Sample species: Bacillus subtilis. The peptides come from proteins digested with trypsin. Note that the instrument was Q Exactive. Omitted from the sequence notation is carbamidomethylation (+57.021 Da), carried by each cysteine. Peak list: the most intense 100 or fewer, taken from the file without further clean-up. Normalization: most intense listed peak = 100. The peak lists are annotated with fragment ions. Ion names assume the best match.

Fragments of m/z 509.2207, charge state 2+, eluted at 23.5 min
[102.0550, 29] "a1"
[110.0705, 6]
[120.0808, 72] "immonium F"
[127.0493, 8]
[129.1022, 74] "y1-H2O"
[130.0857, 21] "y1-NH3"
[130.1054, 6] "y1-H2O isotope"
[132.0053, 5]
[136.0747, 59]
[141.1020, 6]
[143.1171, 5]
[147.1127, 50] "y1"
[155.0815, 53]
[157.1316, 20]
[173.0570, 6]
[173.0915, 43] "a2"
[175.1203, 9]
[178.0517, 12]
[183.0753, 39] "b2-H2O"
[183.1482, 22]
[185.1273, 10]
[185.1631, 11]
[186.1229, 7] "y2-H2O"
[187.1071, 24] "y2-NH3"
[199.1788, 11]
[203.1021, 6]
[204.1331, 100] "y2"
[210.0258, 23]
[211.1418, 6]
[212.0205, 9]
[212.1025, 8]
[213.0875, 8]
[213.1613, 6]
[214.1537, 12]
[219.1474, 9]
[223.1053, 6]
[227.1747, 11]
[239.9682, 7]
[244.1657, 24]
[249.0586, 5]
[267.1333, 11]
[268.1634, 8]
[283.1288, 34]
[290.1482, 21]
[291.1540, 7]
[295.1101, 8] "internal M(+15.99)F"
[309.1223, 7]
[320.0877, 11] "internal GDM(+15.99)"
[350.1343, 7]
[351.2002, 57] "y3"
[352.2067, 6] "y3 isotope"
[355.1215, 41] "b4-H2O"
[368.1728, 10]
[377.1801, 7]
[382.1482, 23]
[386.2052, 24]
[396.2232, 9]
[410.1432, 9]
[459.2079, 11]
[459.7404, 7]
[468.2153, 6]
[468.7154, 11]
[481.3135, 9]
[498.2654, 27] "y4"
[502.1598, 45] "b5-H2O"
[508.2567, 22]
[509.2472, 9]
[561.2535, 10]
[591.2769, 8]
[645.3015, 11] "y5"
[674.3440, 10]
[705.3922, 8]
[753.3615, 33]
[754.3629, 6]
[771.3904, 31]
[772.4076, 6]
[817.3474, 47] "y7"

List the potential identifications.
#1 EAGDM(+15.99)FFGK: 99%